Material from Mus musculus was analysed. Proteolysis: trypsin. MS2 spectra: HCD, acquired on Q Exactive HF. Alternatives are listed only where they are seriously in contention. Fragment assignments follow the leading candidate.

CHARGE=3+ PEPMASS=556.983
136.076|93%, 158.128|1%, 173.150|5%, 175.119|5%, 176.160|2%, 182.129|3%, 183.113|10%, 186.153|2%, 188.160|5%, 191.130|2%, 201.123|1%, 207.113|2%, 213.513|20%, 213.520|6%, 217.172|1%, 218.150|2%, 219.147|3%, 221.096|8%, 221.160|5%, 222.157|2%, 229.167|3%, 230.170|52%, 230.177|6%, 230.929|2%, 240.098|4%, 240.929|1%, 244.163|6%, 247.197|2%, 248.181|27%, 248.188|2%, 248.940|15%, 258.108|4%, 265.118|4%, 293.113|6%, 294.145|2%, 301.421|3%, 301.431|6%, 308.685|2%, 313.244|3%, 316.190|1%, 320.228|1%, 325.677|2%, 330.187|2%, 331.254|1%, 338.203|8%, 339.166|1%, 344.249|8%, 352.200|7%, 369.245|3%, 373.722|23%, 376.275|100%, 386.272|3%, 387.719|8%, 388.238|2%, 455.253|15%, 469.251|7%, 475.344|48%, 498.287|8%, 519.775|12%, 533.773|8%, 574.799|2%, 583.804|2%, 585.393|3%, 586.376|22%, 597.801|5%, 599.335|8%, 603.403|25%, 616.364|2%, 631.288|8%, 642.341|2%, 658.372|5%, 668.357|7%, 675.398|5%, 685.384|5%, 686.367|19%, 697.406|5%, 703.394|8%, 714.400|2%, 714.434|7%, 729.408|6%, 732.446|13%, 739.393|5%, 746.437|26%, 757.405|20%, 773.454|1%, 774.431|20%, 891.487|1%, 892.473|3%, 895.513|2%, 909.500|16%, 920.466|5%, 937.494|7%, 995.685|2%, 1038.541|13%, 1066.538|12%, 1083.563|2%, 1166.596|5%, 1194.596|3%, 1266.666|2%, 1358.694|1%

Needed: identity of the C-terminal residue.
K = lysine.

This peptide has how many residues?
Residue count: 10.

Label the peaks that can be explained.
376.28 y1
136.08 immonium Y
230.17 tag ion
475.34 y2
746.44 a5
603.40 y3
586.38 y3-17
757.41 b5-17
774.43 b5
686.37 b4-17
909.50 a6
732.45 y4
1038.54 a7
1066.54 b7
387.72 b5^2+
599.34 b3-17
703.39 b4
533.77 b7^2+
498.29 b2-17
714.43 y4-18
469.25 b6^2+
352.20 b4^2+
937.49 b6
293.11 int. YE
920.47 b6-17
597.80 b8^2+
685.38 b4-18
675.40 a4
1166.60 a8
240.10 int. EQ-18
265.12 int. YE-28
258.11 int. EQ
386.27 b1
1194.60 b8
585.39 y3-18
308.69 b3^2+
895.51 y5
616.36 b3
642.34 y9^2+

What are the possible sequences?
[TMT6plex]-RETSAYEQVK[TMT6plex] [0.99]

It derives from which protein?
Serologically defined colon cancer antigen 8 homolog (Sdccag8, Q80UF4), residues 336 to 345.

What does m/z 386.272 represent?
The ion at m/z 386.272 is b1, corresponding to the first residue (R), charge 1+.